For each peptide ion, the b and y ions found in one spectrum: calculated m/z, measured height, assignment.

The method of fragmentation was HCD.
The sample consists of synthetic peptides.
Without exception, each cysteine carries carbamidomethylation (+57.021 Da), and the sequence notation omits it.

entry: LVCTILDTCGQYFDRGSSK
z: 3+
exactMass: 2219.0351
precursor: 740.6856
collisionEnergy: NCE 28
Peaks
147.113 41 "y1+"
213.160 302 "b2+"
234.145 33 "y2+"
373.190 141 "b3+"
474.238 39 "b4+"
534.299 67 "y5+"
652.788 28 "y11++"
703.312 185 "y12++"
760.825 270 "y13++"
796.395 34 "y7+"
817.367 674 "y14++"
873.909 381 "y15++"
924.433 374 "y16++"
959.458 40 "y8+"
1004.449 999 "y17++"
1053.983 74 "y18++"
1144.538 39 "y10+"
1520.643 30 "y13+"

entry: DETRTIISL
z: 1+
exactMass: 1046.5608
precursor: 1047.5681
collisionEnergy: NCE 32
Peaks
245.077 75 "b2+"
346.124 66 "b3+"
502.226 191 "b4+"
603.273 65 "b5+"
716.357 94 "b6+"
803.499 999 "y7+"
829.441 123 "b7+"
916.473 136 "b8+"
932.541 693 "y8+"

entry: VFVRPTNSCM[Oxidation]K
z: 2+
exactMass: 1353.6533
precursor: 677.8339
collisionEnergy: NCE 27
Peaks
147.113 999 "y1+"
247.144 498 "b2+"
294.148 655 "y2+"
454.179 256 "y3+"
502.314 759 "b4+"
554.766 290 "y9++"
814.457 261 "b7+"
853.354 409 "y7+"
901.489 522 "b8+"

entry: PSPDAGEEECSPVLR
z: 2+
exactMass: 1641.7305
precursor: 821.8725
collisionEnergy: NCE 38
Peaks
175.119 527 "y1+"
185.092 754 "b2+"
288.203 134 "y2+"
387.271 47 "y3+"
397.172 81 "b4+"
468.209 11 "b5+"
484.324 473 "y4+"
571.356 351 "y5+"
729.830 167 "y13++"
731.387 705 "y6+"
860.429 639 "y7+"
989.472 844 "y8+"
1118.515 317 "y9+"
1175.536 999 "y10+"
1246.573 880 "y11+"
1361.600 564 "y12+"
1458.653 253 "y13+"
1545.685 61 "y14+"

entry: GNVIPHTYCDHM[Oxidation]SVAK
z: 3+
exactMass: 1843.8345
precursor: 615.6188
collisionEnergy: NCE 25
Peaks
147.113 5 "y1+"
172.072 118 "b2+"
218.150 7 "y2+"
271.140 267 "b3+"
344.676 5 "y6++"
384.224 58 "b4+"
482.205 5 "y8++"
614.260 8 "y10++"
682.790 97 "y11++"
688.345 19 "y6+"
731.316 999 "y12++"
787.858 211 "y13++"
814.353 8 "b14++"
837.392 96 "y14++"
849.872 16 "b15++"
963.402 7 "y8+"
1126.466 8 "y9+"
1227.513 32 "y10+"